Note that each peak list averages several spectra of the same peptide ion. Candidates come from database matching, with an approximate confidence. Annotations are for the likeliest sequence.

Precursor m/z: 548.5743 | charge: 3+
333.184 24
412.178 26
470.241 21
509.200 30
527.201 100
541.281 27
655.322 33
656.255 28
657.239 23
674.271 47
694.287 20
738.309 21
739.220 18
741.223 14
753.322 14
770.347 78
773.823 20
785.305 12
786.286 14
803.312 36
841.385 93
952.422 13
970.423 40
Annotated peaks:
333.184 y2 +WK
470.241 y3 +H
541.281 y4 +A
655.322 y5 +N
770.347 y6 +D
841.385 y7 +A
970.423 y8 +E
738.309 y12 2+
773.823 y13 2+ +A
412.178 b4
527.201 b5 +D
674.271 b6 +F
803.312 b7 +E
656.255 b12 2+
753.322 y6-NH3
952.422 y8-H2O
509.200 b5-H2O
657.239 b6-NH3
785.305 b7-H2O
786.286 b7-NH3
Assignment: PANEDFEADNAHWK
How sure: 99%
Other candidates: none in contention
Modifications: none | Formula: C72H98N20O25 | Monoisotopic mass: 1642.7012 Da | Explained intensity: 93%

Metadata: The sample originates from Zea mays. These are CID spectra.